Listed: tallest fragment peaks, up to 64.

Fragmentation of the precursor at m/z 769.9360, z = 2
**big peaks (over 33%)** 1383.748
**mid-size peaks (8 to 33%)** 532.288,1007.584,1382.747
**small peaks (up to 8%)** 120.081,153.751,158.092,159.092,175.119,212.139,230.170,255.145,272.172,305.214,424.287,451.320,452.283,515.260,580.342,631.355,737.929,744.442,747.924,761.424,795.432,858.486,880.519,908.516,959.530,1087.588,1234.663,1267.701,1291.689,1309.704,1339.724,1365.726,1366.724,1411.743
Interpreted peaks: y1 +R at 175.119, y2 +P at 272.172, y4 +PY at 532.288, y5 +V at 631.355, y6 +L at 744.442, y7 +N at 858.486, y8 +T at 959.530, y9 +Q at 1087.588, b1 +[TMTpro]-F at 452.283, b2 +Q at 580.342, b4 +TN at 795.432, b5 +L at 908.516, b6 +V at 1007.584, b8 +PY at 1267.701, y1-NH3 at 158.092, y2-NH3 at 255.145, y4-NH3 at 515.260, a1 at 424.287, a5 at 880.519, precursor-NH3²⁺ at 761.424, imm F at 120.081, intact tag at 305.214
Best match: [TMTpro]-FQTNLVPYPR
Conf.: 0.99
Molecular formula: C66[13C]7H112N16[15N]2O18
Monoisotopic mass: 1537.8578 Da
Error: -0.2 ppm
Explained intensity: 34%
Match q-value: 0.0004
Measured neutral mass: 1537.857 Da
Peptide ends: one end was not made by the enzyme
Order not shown by the fragments: P7-Y8

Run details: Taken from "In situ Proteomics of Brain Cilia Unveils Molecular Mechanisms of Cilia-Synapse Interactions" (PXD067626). The specimen is from Mus musculus. Sample details: extract: streptavidin-enriched biotinylated proteins; fraction: fraction 9. The proteins were cleaved with trypsin. Fragmentation type: HCD.